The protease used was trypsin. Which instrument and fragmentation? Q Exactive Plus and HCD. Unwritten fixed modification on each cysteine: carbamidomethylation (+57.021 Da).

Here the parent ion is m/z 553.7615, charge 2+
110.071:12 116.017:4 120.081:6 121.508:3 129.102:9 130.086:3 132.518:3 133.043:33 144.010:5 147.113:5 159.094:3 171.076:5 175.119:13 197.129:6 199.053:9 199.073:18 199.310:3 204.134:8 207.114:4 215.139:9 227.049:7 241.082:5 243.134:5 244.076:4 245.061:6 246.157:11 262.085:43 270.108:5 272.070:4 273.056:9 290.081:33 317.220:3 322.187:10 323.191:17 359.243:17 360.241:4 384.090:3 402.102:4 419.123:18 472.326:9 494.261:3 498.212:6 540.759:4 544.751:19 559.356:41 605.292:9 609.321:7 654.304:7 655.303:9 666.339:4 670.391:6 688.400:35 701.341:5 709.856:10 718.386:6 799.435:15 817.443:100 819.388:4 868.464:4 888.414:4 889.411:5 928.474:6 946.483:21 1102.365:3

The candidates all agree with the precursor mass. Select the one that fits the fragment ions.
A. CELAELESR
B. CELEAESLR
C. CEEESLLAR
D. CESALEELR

C: CEEESLLAR.

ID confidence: 99%
Identified fragments:
| m/z | ion |
|---|---|
| 817.443 | y(7)+ |
| 262.085 | a(2)+ |
| 559.356 | y(5)+ |
| 688.400 | y(6)+ |
| 290.081 | b(2)+ |
| 133.043 | a(1)+ |
| 946.483 | y(8)+ |
| 544.751 | prec-H2O++ |
| 419.123 | b(3)+ |
| 359.243 | y(3)+ |
| 799.435 | y(7)-H2O+ |
| 175.119 | y(1)+ |
| 246.157 | y(2)+ |
| 472.326 | y(4)+ |
| 928.474 | y(8)-H2O+ |
| 670.391 | y(6)-H2O+ |
| 272.070 | b(2)-H2O+ |